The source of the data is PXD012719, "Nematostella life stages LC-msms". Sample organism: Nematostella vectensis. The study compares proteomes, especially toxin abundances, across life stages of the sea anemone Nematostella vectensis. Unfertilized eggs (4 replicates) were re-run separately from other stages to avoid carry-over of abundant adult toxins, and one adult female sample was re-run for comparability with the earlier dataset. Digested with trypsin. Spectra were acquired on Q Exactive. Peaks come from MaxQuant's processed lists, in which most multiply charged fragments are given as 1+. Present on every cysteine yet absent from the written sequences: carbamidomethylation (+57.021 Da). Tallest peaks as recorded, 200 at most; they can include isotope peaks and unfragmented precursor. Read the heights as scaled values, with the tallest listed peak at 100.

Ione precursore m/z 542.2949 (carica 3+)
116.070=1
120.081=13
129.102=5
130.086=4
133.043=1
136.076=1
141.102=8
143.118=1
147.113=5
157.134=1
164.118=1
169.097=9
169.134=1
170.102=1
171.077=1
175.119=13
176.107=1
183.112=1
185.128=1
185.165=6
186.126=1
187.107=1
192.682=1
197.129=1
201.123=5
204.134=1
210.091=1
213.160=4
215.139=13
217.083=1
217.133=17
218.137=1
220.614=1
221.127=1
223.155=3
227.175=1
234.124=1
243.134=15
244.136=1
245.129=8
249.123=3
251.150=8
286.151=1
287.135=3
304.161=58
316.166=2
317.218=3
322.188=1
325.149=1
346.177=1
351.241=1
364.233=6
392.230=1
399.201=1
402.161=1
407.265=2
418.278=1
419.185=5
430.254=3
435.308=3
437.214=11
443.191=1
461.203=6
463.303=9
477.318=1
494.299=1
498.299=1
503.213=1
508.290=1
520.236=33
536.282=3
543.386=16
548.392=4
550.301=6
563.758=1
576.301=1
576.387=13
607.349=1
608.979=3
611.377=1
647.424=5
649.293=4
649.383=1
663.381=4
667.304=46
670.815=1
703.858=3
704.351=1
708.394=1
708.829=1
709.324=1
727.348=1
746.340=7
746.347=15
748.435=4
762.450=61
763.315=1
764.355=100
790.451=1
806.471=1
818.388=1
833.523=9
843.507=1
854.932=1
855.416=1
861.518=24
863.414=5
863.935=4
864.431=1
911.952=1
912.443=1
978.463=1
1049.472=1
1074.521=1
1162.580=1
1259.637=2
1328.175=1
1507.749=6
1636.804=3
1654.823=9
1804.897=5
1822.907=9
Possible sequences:
* VLLHLADVPFTDER 99%
Modifications: none | Chemical formula: C74H117N19O22 | Explained intensity: 71% | Backbone bonds with an ion: 11 of 13 | Protein: Glutathione transferase (NEMVEDRAFT_v1g192646, A7SR87) | Taxon: Nematostella vectensis | Order not shown by the fragments: V1-L2, L3-H4
Peaks accounted for: 120.081 is F immonium, 157.134 is internal LA-28, 169.134 is internal VP-28, 175.119 is y1, 185.128 is internal LA, 185.165 is a2, 197.129 is internal VP, 213.160 is b2, 217.083 is internal TD, 217.133 is internal PF-28, 218.137 is internal PF-28 iso1, 221.127 is internal FT-28, 223.155 is internal LH-28, 227.175 is internal LL, 245.129 is internal PF, 249.123 is internal FT, 251.150 is internal LH, 286.151 is y2-18, 287.135 is y2-17, 304.161 is y2, 322.188 is internal HLA, 325.149 is y5-18^2+, 346.177 is internal PFT, 364.233 is internal LLH, 402.161 is y3-17, 419.185 is y3, 435.308 is a4, 437.214 is internal HLAD, 461.203 is internal PFTD, 463.303 is b4, 477.318 is internal LLHL, 503.213 is y4-17, 520.236 is y4, 548.392 is a5, 576.387 is b5, 647.424 is b6, 649.293 is y5-18, 667.304 is y5, 746.347 is y6-18, 762.450 is b7, 764.355 is y6, 833.523 is a8, 843.507 is b8-18, 861.518 is b8, 978.463 is y8, 1162.580 is y10